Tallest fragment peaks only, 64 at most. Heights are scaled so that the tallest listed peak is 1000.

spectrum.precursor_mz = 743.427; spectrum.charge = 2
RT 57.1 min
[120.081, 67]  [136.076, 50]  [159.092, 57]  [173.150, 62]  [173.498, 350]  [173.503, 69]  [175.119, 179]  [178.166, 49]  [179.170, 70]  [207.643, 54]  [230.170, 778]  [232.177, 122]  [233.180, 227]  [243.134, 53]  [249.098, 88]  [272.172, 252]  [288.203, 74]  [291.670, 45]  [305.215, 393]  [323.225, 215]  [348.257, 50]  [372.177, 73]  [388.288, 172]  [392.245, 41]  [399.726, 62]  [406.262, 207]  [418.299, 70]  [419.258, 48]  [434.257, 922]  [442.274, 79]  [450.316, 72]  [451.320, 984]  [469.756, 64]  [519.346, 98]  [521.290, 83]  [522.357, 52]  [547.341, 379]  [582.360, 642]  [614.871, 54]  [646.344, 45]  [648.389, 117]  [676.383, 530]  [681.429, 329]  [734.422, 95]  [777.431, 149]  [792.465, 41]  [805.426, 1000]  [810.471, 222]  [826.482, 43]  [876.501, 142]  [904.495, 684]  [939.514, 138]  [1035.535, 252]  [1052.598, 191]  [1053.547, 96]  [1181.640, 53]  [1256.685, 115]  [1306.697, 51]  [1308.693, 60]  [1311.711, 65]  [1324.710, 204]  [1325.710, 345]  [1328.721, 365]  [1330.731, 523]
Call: (+304.21)-ELEEVMK(+304.21) [near certain, 99%]
Modified residues: a TMTpro tag on the N-terminus and a TMTpro tag on K7; Monoisotopic mass: 1484.8406 Da; Matched intensity: 58%; Stretches of unproven order: none
Fragment assignments: int LE = 243.134; whole tag = 305.215; int LEE = 372.177; a1 = 406.262; b1 = 434.257; y1 = 451.320; a2 = 519.346; b2 = 547.341; y2 = 582.360; a3 = 648.389; b3 = 676.383; y3 = 681.429; precursor-H2O++ = 734.422; a4 = 777.431; y4-H2O = 792.465; b4 = 805.426; y4 = 810.471; a5 = 876.501; b5 = 904.495; y5 = 939.514; b6 = 1035.535; y6 = 1052.598

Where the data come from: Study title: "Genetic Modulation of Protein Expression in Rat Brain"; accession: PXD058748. Origin (species): Rattus norvegicus. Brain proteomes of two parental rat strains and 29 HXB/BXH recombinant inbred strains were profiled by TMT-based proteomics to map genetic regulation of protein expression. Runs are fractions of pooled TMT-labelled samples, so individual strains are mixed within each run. Sample details: material: whole brain. The digesting enzyme was trypsin. Which instrument and fragmentation? Orbitrap Fusion and HCD.